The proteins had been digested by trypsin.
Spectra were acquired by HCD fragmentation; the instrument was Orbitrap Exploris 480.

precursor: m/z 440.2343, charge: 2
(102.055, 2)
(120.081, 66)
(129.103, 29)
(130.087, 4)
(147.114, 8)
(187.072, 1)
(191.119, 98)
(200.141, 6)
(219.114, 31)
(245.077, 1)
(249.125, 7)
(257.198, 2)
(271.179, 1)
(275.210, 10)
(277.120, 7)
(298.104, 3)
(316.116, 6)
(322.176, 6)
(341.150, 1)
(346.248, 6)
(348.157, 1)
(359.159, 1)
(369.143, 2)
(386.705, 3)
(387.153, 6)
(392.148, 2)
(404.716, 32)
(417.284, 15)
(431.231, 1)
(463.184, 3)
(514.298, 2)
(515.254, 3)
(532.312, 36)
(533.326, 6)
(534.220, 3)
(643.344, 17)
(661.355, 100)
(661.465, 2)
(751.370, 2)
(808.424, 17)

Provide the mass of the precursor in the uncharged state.
Neutral mass = 2 × (m/z − 1.00728) = 878.454 Da.

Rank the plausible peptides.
{"AFEDAAKK": "99%"}

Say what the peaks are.
Imm-E (102.055), Imm-F (120.081), y1-H2O (129.103), y1-NH3 (130.087), y1 (147.114), DA internal (187.072), a2 (191.119), AK internal (200.141), b2 (219.114), ED internal (245.077), FE-CO internal (249.125), y2-H2O (257.198), AAK internal (271.179), y2 (275.210), FE internal (277.120), EDA-H2O internal (298.104), EDA internal (316.116), y6-H2O 2+ (322.176), y3 (346.248), b3 (348.157), EDAA internal (387.153), FED internal (392.148), y7 2+ (404.716), y4 (417.284), prec-H2O 2+ (431.231), b4 (463.184), y5-H2O (514.298), y5 (532.312), b5 (534.220), y6-H2O (643.344), y6 (661.355), y7 (808.424)

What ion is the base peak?
The peak at m/z 661.355 comes from y6, that is, the last 6 residues (EDAAKK), charge 1+.

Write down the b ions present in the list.
b2, b3, b4 and b5.

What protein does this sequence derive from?
Probable membrane transporter protein (C3Y92_03315, A0A4P6HGU7, Solidesulfovibrio carbinolicus), residues 217 to 224.